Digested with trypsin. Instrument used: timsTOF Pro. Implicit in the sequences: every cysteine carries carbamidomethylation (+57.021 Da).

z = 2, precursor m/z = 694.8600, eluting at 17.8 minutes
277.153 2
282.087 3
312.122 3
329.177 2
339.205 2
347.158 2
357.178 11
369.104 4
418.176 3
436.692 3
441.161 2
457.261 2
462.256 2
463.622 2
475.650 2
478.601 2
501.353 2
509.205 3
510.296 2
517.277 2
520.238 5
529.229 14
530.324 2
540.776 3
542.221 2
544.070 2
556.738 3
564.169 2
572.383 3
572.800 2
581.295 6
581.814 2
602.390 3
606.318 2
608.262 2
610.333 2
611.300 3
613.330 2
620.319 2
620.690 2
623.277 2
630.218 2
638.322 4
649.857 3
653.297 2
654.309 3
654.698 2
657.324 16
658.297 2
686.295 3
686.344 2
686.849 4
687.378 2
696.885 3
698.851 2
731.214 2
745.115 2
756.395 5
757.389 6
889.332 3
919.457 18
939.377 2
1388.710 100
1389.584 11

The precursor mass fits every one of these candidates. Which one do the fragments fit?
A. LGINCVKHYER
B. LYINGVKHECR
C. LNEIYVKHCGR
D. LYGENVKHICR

LNEIYVKHCGR, listed as C. Compare the matched b and y ions: 1 for A, 2 for B, 7 for C and 2 for D.

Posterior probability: 99%
Ion assignments: 529.229 [y4]; 657.324 [y5]; 756.395 [y6]; 919.457 [y7]; 581.295 [y9 2+]; 638.322 [y10 2+]; 357.178 [b3]; 686.344 [parent-NH3 2+]; 1388.710 [parent]; 520.238 [NEIY internal]